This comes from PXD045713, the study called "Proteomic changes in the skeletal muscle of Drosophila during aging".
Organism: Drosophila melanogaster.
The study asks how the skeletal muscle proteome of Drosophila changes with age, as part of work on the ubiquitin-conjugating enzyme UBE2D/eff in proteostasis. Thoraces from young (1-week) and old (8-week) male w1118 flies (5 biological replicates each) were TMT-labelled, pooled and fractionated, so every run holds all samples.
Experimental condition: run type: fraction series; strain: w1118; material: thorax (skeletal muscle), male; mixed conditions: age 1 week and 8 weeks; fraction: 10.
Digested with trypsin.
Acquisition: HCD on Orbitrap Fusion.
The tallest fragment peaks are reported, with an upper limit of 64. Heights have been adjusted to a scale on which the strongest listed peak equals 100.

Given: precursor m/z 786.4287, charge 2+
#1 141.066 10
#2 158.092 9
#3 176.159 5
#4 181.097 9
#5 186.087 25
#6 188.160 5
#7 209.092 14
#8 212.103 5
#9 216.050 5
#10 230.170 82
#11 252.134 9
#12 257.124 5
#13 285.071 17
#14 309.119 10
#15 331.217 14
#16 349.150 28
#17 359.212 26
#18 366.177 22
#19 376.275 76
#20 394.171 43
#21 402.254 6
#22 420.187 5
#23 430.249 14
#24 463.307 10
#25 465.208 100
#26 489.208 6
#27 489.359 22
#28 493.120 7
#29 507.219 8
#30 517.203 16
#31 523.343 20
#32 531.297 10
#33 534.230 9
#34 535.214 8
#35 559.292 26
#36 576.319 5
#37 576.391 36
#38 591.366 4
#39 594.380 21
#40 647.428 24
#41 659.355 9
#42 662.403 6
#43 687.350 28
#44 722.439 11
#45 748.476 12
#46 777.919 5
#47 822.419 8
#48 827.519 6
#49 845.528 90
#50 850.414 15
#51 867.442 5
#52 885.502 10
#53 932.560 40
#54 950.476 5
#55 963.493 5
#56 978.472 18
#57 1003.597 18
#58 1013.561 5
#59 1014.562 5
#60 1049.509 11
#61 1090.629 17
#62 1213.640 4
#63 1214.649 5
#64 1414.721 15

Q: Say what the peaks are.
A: y1 (376.275); y2 (523.343); y3 (594.380); y4 (722.439); y5 (885.502); y6 (1013.561); y8 (1213.640); b1 (359.212); b2 (430.249); b3 (559.292); b4 (687.350); b5 (850.414); b6 (978.472); b7 (1049.509); a1 (331.217); a2 (402.254); a3 (531.297); a4 (659.355); a5 (822.419); a6 (950.476); precursor-NH3²⁺ (777.919); internal QYQ (420.187); tag ion (230.170); y6 M+1 (1014.562); y8 M+1 (1214.649)

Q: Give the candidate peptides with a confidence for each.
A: (+229.16)-EAEQYQAFK(+229.16)
Estimated probability: 0.99

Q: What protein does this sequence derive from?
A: Uncharacterized protein, isoform C (CG12432, M9PHU0), residues 1170 to 1178; the same sequence is also encoded elsewhere (other genes: 1).

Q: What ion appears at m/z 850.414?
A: The identity of the m/z 850.414 peak is b5: the first 5 residues (EAEQY), charge 1+.

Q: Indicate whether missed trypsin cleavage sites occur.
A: No.

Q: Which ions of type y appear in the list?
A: y1, y2, y3, y4, y5, y6 and y8.